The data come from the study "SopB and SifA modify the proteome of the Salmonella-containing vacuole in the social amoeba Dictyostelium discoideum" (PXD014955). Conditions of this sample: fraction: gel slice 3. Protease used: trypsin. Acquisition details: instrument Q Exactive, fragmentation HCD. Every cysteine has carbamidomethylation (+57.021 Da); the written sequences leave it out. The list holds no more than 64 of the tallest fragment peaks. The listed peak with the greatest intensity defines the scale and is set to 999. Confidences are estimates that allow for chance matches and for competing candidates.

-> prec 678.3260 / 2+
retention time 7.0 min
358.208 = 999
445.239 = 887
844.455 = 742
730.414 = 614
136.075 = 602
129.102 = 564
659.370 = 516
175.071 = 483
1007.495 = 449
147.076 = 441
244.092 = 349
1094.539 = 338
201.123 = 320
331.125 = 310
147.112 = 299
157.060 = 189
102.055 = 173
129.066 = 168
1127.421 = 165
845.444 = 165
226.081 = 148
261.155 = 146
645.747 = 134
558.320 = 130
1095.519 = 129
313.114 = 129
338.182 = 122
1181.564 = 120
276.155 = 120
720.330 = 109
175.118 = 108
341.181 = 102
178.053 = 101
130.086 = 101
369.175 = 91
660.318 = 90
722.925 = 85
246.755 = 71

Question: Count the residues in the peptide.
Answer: 13 residues.

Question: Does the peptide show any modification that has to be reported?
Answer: No modifications to list.

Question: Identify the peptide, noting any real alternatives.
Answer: SSSSYNATLSPNK [confident, 99%]

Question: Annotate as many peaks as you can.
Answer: y(1) = 147.112 | y(2) = 261.155 | y(3) = 358.208 | y(4) = 445.239 | y(5) = 558.320 | y(6) = 659.370 | y(7) = 730.414 | y(8) = 844.455 | y(10) = 1094.539 | y(11) = 1181.564 | b(2) = 175.071 | y(1)-H2O = 129.102 | y(1)-NH3 = 130.086 | y(3)-NH3 = 341.181 | b(2)-H2O = 157.060 | b(3)-H2O = 244.092 | b(4)-H2O = 331.125 | a(2) = 147.076 | int. LS = 201.123 | immonium Y = 136.075